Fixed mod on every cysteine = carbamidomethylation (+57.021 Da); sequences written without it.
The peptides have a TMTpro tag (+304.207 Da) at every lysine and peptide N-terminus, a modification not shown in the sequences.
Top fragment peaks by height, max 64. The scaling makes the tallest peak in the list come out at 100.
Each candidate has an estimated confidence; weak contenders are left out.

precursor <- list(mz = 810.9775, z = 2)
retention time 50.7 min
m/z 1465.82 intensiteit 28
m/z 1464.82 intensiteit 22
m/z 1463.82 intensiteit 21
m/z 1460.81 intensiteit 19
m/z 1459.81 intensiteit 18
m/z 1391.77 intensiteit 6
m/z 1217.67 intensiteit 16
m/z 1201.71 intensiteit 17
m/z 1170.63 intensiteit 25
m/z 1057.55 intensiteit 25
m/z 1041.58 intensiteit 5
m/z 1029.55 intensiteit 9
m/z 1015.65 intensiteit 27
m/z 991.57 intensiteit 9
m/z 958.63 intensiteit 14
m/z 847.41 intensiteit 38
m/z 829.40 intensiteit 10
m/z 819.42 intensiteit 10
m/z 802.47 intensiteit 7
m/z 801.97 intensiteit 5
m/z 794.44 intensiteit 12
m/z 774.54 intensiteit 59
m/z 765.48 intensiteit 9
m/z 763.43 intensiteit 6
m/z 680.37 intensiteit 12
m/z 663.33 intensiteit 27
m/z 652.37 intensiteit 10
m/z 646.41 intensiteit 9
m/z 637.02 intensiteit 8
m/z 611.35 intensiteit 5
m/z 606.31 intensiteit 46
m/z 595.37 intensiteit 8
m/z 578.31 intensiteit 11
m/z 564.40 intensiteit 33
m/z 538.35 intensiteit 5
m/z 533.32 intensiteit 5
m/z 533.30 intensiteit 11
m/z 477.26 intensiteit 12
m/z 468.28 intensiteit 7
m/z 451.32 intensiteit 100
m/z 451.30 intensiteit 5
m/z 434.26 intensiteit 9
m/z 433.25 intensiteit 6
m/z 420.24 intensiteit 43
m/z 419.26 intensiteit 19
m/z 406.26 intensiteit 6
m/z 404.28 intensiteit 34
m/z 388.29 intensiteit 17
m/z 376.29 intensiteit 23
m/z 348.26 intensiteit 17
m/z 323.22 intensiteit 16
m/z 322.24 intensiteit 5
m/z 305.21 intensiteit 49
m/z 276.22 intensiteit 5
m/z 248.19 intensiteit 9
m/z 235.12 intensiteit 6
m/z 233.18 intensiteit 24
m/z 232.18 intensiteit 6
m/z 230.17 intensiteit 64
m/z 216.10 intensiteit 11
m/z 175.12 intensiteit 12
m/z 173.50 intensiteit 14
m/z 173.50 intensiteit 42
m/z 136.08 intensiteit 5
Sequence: DGEGPSPLLK - 99%
Modifications: only the fixed ones | Calculated monoisotopic mass: 1619.9380 Da | Precursor mass error: +1.5 ppm | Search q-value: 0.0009
Labelled peaks:
m/z 1465.82 intensiteit 28 none
m/z 1464.82 intensiteit 22 none
m/z 1463.82 intensiteit 21 none
m/z 1460.81 intensiteit 19 none
m/z 1459.81 intensiteit 18 none
m/z 1391.77 intensiteit 6 none
m/z 1217.67 intensiteit 16 none
m/z 1201.71 intensiteit 17 y9
m/z 1170.63 intensiteit 25 b9
m/z 1057.55 intensiteit 25 b8
m/z 1041.58 intensiteit 5 none
m/z 1029.55 intensiteit 9 a8
m/z 1015.65 intensiteit 27 y7
m/z 991.57 intensiteit 9 none
m/z 958.63 intensiteit 14 y6
m/z 847.41 intensiteit 38 b6
m/z 829.40 intensiteit 10 b6-H2O
m/z 819.42 intensiteit 10 a6
m/z 802.47 intensiteit 7 precursor-H2O²⁺+i
m/z 801.97 intensiteit 5 precursor-H2O²⁺
m/z 794.44 intensiteit 12 none
m/z 774.54 intensiteit 59 y4
m/z 765.48 intensiteit 9 none
m/z 763.43 intensiteit 6 none
m/z 680.37 intensiteit 12 none
m/z 663.33 intensiteit 27 b4
m/z 652.37 intensiteit 10 none
m/z 646.41 intensiteit 9 none
m/z 637.02 intensiteit 8 none
m/z 611.35 intensiteit 5 none
m/z 606.31 intensiteit 46 b3
m/z 595.37 intensiteit 8 none
m/z 578.31 intensiteit 11 a3
m/z 564.40 intensiteit 33 y2
m/z 538.35 intensiteit 5 none
m/z 533.32 intensiteit 5 none
m/z 533.30 intensiteit 11 none
m/z 477.26 intensiteit 12 b2
m/z 468.28 intensiteit 7 none
m/z 451.32 intensiteit 100 y1
m/z 451.30 intensiteit 5 none
m/z 434.26 intensiteit 9 none
m/z 433.25 intensiteit 6 none
m/z 420.24 intensiteit 43 b1
m/z 419.26 intensiteit 19 none
m/z 406.26 intensiteit 6 none
m/z 404.28 intensiteit 34 none
m/z 388.29 intensiteit 17 none
m/z 376.29 intensiteit 23 none
m/z 348.26 intensiteit 17 none
m/z 323.22 intensiteit 16 none
m/z 322.24 intensiteit 5 none
m/z 305.21 intensiteit 49 cleaved tag
m/z 276.22 intensiteit 5 none
m/z 248.19 intensiteit 9 none
m/z 235.12 intensiteit 6 none
m/z 233.18 intensiteit 24 none
m/z 232.18 intensiteit 6 none
m/z 230.17 intensiteit 64 none
m/z 216.10 intensiteit 11 none
m/z 175.12 intensiteit 12 none
m/z 173.50 intensiteit 14 none
m/z 173.50 intensiteit 42 none
m/z 136.08 intensiteit 5 none

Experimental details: Source organism: Rattus norvegicus. Sample details: material: whole brain. The protease here was trypsin. Spectra were acquired by HCD fragmentation; the instrument was Orbitrap Fusion.